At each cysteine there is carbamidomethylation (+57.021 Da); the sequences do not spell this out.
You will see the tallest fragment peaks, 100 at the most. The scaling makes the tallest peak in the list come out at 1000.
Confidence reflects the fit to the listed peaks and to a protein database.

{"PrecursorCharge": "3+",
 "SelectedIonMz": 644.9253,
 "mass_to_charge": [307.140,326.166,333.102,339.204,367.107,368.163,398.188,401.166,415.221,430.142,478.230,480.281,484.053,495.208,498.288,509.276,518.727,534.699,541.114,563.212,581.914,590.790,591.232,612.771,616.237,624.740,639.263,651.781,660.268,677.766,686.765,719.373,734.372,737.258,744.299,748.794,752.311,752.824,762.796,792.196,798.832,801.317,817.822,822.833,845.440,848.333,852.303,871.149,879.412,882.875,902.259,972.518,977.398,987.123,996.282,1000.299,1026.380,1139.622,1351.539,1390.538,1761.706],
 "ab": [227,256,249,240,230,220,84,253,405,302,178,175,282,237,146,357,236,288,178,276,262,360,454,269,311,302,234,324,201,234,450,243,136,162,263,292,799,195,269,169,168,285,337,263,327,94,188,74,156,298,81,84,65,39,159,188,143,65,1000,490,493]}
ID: CTLTQDSQCSDGLCCK
Posterior probability: 0.60
Not ruled out: something unlisted (prob. 0.40)
Identified fragments:
* 307.14 = y2+
* 752.31 = y6+

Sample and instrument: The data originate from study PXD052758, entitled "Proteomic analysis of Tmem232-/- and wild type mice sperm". Origin (species): Mus musculus. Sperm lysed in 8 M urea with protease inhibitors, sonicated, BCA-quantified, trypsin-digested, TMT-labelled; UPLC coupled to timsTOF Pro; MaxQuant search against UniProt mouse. The sample: material: sperm from caudal epididymis; time: 8 weeks old; multiplexed genotypes: Tmem232 knockout and wild type. Digested with trypsin. Acquired on timsTOF Pro. Where isotope peaks gave a fragment's charge, it was converted to its singly charged m/z.